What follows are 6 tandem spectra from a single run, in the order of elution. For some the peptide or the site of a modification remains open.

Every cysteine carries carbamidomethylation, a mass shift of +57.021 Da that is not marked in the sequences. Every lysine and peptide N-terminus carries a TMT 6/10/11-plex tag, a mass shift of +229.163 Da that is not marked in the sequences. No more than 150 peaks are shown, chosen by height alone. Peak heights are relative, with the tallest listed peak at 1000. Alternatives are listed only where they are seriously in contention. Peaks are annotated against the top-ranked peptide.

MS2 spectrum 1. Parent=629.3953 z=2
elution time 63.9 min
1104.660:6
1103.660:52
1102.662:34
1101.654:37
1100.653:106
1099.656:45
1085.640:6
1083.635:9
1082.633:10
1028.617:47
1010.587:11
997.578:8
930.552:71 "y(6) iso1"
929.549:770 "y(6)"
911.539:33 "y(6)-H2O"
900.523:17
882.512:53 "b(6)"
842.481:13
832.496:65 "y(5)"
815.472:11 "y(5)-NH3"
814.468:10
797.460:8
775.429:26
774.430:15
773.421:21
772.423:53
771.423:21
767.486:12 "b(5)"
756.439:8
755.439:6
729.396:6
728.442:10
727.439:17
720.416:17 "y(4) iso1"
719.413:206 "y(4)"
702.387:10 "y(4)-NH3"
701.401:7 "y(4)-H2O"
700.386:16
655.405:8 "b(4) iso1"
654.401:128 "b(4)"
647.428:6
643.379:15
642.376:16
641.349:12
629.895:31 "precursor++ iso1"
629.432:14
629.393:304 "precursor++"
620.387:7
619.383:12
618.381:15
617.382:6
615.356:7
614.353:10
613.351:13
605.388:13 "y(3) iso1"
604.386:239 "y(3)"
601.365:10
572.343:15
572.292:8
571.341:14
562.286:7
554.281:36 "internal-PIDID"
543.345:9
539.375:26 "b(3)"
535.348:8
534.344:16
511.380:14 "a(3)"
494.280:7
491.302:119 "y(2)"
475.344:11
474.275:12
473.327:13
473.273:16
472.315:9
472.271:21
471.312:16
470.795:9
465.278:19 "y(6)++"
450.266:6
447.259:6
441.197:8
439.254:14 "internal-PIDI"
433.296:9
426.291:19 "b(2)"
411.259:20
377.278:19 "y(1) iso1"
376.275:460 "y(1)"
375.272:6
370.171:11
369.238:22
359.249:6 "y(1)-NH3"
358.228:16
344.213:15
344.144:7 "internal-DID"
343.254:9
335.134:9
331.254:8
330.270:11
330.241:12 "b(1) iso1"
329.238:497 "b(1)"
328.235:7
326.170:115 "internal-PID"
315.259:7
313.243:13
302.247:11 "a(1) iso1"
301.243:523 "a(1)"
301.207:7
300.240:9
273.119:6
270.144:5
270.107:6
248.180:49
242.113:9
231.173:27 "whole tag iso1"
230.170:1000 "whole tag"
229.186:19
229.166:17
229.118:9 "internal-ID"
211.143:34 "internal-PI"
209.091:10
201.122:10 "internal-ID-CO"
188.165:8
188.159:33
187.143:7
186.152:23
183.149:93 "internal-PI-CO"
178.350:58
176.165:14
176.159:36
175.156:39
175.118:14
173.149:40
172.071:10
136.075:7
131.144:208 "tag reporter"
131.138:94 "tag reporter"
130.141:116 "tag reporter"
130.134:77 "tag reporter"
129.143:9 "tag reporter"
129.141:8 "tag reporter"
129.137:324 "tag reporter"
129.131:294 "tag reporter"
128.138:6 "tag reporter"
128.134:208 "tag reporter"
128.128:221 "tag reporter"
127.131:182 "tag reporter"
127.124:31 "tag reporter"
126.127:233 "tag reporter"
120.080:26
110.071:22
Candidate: VPIDIDK (high, 99%)

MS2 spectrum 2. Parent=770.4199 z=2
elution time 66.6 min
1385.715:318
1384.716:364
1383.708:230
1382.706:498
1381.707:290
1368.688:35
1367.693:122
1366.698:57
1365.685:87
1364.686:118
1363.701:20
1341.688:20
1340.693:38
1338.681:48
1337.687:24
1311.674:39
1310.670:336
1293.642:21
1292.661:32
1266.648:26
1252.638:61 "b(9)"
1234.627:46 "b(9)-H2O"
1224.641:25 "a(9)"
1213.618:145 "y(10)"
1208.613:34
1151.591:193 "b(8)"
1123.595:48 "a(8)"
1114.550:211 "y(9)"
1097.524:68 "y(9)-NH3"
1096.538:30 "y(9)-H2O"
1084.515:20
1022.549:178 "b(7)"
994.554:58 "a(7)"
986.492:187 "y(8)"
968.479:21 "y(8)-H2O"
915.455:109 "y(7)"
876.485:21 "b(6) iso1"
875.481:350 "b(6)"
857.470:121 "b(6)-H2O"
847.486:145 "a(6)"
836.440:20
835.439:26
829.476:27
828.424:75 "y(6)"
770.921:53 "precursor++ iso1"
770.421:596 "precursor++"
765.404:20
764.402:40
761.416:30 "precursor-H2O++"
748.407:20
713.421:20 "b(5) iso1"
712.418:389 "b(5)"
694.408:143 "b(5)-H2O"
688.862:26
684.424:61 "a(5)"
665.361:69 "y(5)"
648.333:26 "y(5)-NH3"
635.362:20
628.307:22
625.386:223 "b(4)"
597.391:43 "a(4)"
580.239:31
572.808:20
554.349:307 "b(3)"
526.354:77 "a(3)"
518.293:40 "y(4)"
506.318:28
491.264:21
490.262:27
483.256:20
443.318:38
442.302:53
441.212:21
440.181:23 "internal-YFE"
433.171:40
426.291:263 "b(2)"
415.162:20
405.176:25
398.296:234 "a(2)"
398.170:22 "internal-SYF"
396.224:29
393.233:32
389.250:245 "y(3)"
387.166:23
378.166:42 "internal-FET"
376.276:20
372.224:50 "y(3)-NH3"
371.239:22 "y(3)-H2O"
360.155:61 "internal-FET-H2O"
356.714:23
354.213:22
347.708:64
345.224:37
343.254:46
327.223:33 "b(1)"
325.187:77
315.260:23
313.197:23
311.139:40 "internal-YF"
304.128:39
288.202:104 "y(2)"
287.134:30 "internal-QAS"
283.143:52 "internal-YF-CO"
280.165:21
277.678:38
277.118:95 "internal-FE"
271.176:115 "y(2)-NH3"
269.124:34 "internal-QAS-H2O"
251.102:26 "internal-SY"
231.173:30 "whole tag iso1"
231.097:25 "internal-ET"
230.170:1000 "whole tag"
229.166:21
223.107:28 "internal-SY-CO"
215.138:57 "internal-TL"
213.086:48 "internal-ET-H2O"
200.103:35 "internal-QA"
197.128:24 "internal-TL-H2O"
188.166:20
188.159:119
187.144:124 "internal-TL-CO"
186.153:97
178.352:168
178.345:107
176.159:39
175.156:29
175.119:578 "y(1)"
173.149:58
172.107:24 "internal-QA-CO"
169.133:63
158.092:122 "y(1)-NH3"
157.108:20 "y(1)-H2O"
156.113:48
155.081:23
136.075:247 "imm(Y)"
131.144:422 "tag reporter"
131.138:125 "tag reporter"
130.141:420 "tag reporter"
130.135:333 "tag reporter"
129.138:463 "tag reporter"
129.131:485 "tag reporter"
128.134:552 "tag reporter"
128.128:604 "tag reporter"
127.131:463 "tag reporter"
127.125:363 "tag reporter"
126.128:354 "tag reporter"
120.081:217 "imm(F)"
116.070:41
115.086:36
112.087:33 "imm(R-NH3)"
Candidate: PVQASYFETLR (high, 99%)

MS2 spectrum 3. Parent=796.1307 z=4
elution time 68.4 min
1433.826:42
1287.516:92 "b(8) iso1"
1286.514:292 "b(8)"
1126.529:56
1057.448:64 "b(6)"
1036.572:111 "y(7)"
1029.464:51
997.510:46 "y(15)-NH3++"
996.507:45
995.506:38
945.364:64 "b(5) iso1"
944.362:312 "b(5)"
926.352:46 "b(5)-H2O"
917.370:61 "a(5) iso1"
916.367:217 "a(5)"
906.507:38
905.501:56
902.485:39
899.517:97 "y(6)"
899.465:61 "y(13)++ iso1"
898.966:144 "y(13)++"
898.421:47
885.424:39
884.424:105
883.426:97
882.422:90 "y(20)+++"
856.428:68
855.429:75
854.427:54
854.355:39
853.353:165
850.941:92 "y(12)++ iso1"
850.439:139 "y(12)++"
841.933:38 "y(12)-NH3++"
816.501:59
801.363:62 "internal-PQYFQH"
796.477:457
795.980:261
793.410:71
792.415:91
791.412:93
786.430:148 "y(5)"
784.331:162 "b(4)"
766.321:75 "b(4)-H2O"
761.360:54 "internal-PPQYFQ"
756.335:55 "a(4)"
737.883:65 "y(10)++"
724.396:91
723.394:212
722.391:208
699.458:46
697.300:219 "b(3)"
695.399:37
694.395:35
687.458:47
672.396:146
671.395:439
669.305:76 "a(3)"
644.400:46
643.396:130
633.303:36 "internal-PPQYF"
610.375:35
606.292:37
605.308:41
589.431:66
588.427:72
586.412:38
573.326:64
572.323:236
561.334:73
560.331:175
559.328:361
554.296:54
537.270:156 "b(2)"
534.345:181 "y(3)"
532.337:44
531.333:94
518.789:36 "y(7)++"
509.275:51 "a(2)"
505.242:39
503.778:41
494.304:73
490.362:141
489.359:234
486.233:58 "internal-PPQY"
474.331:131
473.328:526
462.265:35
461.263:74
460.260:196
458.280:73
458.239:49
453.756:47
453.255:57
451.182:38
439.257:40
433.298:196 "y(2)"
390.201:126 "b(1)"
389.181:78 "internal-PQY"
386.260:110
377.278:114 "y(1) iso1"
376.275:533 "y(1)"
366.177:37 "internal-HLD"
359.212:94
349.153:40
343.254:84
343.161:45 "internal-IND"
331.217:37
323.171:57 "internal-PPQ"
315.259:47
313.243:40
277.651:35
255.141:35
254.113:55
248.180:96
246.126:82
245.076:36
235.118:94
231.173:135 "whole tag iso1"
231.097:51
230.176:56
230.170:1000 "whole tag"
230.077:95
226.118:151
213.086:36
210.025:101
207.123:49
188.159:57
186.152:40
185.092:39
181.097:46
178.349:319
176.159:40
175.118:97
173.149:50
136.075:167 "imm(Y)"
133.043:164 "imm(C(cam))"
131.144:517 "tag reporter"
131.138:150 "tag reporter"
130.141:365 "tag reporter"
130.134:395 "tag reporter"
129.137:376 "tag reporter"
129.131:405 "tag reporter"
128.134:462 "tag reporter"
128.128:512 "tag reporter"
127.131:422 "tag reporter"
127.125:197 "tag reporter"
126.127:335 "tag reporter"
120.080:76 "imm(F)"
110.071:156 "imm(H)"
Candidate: CFCSCINDVPPQYFQHLDHTGK (high, 99%)

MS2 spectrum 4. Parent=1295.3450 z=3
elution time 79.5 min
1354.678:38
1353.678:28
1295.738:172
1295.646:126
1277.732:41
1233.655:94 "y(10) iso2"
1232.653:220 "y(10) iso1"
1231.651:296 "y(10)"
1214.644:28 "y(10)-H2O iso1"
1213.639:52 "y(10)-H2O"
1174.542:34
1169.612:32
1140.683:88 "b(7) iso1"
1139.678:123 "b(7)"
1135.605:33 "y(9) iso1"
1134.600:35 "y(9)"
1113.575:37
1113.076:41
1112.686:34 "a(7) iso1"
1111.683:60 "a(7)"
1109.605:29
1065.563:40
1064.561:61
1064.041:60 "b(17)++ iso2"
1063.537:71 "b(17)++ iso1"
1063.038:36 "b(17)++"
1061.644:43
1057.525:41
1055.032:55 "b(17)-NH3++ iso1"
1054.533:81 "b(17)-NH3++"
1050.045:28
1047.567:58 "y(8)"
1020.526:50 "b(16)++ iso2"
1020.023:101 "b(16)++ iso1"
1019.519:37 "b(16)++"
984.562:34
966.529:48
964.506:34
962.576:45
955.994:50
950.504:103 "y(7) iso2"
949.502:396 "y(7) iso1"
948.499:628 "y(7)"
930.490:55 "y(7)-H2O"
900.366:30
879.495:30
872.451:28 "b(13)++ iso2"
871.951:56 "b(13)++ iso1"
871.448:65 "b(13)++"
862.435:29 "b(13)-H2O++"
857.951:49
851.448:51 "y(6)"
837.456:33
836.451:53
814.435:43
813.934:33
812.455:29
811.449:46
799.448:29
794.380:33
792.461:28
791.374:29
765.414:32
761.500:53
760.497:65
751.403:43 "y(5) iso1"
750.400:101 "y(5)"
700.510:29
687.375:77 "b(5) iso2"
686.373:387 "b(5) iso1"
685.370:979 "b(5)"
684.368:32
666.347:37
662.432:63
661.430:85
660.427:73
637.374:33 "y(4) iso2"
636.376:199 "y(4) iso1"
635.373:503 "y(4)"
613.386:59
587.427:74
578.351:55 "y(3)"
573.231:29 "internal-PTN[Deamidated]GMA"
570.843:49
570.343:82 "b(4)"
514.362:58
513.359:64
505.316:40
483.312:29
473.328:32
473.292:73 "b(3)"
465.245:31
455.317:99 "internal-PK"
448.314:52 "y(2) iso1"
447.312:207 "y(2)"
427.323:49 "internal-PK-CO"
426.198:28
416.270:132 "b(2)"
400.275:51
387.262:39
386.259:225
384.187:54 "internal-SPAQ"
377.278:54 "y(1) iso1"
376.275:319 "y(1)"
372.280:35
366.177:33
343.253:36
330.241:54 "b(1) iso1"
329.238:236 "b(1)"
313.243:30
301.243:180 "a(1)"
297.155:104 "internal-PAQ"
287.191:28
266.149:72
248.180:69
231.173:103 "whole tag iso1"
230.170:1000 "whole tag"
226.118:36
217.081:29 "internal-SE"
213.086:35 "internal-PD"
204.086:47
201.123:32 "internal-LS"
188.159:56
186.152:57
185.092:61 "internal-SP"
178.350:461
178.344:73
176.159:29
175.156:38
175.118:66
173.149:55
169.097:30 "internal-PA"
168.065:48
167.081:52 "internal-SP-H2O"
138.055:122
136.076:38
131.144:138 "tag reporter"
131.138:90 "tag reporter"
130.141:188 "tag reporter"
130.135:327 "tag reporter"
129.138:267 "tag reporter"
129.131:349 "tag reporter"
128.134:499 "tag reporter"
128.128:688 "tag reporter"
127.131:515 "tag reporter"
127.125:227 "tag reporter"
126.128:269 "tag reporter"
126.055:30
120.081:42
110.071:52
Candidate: VSGPDPKPGSNCSPAQSVLSEVPSVPTN[Deamidated]GMAK selected as M+1 (fairly high, 90%)

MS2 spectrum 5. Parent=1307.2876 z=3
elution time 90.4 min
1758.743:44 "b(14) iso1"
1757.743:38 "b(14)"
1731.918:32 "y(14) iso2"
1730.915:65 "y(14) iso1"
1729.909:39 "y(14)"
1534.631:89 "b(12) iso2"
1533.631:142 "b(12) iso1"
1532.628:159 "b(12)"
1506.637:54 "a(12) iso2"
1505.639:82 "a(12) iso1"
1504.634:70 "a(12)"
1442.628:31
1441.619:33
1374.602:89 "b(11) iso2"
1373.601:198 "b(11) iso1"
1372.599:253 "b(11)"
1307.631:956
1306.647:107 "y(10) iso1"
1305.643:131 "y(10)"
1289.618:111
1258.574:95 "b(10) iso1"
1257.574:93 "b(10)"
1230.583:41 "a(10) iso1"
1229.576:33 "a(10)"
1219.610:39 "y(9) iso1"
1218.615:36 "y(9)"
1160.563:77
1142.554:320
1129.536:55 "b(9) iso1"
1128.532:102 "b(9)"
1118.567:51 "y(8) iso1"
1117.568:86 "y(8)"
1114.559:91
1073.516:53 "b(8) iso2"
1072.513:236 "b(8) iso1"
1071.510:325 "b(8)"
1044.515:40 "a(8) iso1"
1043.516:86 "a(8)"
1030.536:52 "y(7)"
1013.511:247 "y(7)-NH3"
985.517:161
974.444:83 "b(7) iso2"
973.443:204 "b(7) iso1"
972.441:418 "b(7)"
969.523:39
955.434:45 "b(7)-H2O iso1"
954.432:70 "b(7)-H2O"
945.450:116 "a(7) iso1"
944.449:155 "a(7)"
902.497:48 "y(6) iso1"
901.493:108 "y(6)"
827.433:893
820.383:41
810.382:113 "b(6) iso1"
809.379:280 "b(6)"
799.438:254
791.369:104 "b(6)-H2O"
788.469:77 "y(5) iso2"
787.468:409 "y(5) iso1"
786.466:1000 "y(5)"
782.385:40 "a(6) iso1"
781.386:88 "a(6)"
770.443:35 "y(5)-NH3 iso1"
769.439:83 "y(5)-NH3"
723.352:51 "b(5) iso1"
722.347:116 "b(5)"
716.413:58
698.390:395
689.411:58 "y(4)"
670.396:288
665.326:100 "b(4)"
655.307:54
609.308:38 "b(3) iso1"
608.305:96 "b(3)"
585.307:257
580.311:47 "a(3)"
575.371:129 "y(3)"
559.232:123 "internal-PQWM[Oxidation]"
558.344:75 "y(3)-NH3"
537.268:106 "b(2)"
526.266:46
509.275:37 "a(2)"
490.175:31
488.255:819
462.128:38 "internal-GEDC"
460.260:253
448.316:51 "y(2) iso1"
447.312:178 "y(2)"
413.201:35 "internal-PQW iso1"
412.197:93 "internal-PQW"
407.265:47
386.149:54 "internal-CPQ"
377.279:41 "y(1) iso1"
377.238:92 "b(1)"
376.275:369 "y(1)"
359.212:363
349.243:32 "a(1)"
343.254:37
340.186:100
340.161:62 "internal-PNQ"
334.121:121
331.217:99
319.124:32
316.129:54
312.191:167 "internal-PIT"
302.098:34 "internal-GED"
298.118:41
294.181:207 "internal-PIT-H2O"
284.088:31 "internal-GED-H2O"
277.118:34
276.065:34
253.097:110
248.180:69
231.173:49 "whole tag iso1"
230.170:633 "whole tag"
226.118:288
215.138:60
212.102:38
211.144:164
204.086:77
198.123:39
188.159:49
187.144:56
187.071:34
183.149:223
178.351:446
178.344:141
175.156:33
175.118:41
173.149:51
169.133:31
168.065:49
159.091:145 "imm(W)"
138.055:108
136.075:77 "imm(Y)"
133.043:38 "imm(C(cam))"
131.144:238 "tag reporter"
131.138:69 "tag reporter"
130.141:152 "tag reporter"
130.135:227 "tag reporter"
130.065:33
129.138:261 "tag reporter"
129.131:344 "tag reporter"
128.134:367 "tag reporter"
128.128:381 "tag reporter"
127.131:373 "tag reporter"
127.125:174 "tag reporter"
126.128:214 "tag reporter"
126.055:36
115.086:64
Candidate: FCAGGSYVGEDCPQWM[Oxidation]VPITISTSEDPNQAK selected as M+1 (medium, 75%); or FCAGGSYVGEDCPQW[Oxidation]MVPITISTSEDPNQAK selected as M+1 (very low, 20%)

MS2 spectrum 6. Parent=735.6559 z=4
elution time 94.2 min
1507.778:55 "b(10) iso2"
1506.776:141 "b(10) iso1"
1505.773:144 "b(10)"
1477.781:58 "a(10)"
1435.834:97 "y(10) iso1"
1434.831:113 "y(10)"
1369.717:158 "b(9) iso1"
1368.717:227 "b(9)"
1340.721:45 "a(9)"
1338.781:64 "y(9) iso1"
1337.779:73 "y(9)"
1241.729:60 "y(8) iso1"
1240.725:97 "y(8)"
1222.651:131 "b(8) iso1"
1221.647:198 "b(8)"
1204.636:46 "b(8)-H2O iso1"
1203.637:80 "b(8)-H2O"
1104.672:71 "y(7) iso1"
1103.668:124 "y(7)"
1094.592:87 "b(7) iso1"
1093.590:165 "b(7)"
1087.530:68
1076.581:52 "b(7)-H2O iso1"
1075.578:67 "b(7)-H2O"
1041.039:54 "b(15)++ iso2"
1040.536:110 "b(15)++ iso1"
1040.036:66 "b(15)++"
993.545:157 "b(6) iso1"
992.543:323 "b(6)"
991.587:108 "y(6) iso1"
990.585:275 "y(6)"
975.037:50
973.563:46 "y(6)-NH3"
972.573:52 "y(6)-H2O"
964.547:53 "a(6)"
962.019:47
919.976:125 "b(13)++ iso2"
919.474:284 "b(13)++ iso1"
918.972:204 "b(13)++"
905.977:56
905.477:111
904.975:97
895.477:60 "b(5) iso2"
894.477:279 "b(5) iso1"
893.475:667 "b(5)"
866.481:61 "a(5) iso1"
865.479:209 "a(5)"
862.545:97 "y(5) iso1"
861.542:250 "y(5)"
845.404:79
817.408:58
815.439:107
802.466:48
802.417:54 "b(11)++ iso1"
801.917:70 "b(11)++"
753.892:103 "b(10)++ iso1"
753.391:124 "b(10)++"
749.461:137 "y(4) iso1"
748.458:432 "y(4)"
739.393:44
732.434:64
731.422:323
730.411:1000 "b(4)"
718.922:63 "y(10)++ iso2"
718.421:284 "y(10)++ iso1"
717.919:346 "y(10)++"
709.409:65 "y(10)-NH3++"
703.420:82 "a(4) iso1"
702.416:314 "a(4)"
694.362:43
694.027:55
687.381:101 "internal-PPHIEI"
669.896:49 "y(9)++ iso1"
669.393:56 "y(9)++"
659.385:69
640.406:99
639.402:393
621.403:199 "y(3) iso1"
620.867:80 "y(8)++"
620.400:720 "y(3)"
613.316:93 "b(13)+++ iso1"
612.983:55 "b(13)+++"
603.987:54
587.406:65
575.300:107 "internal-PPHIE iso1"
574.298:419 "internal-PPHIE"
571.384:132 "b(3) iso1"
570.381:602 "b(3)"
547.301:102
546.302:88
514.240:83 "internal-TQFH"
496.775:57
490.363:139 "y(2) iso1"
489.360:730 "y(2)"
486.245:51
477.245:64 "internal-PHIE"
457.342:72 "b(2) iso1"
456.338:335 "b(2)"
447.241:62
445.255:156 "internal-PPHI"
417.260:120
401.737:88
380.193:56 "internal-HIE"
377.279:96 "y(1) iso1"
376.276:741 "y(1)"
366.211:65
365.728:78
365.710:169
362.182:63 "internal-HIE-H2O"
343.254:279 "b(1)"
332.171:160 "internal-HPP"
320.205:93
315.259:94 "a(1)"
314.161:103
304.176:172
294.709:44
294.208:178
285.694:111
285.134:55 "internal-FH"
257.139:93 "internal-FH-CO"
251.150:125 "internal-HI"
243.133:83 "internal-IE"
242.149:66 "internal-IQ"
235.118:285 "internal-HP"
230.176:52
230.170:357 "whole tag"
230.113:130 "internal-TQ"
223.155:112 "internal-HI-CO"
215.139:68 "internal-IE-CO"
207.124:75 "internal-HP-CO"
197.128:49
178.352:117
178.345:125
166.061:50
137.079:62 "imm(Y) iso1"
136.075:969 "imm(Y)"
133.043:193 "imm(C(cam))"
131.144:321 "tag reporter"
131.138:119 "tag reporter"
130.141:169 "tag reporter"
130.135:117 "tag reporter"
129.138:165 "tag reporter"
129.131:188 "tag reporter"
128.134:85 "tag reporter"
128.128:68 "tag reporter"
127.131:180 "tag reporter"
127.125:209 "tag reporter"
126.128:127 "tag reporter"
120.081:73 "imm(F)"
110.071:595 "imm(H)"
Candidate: ILNCYVTQFHPPHIEIQMLK (high, 99%)

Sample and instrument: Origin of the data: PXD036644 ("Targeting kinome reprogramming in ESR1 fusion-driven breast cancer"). Species listed for the study: Homo sapiens and Mus musculus. The sample: material: patient-derived xenograft tumor; clinical group: ER-positive breast cancer; fraction: 05. Proteins were cut into peptides with trypsin. Recorded with HCD fragmentation (instrument: LTQ Orbitrap).